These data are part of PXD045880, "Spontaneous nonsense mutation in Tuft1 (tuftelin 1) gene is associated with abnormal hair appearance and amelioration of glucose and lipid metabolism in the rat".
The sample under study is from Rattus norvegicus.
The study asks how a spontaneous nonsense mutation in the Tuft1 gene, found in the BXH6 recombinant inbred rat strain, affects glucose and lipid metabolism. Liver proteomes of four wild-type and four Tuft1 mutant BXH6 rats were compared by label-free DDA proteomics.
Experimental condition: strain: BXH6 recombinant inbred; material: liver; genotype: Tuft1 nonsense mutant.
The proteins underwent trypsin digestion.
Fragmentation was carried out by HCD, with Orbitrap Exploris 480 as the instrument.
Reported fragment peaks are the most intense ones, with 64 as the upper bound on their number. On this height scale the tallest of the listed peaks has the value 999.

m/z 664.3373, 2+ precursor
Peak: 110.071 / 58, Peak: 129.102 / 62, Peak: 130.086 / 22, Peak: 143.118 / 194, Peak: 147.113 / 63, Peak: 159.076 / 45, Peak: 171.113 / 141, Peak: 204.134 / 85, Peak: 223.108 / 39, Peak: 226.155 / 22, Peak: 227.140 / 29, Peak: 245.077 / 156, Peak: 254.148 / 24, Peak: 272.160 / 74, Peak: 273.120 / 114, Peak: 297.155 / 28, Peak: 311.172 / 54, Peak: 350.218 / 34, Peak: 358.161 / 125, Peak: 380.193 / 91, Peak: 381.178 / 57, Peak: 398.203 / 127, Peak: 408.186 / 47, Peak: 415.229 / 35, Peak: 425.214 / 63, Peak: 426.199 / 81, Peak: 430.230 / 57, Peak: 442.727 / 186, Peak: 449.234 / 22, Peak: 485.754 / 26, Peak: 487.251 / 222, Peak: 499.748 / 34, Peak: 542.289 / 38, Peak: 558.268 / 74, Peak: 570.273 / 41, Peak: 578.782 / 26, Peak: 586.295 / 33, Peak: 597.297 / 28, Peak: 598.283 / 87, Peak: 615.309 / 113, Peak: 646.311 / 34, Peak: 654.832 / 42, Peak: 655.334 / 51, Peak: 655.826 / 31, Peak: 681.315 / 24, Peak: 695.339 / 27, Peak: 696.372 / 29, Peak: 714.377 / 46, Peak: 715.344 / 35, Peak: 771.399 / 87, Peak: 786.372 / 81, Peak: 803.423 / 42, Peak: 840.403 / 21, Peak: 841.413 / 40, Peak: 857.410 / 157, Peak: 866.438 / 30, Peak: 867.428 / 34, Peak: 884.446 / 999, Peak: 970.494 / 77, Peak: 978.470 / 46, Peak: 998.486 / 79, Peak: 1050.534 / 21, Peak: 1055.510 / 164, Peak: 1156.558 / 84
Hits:
  DELLAAEHSQSK (90%)
Chemical formula: C55H90N16O22; Monoisotopic mass: 1326.6416 Da; Explained intensity: 17%; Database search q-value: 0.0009; From protein: Spectrin alpha chain, erythrocytic 1 (Spta1, D4A678); Position in protein: 1989-2000; Protein's organism: Rattus norvegicus
Peak annotations:
H immonium	110.07
y1-H2O	129.10
y1-NH3	130.09
y1	147.11
b2	245.08
b3	358.16
y4	449.23
y9(2+)	485.75
y5	586.30
y7	786.37
y8	857.41
y9	970.49
Probably co-isolated: IVHHTSFEVMK [z=2] - b3 350.22, y7 841.41, y8 978.47, b9 1050.53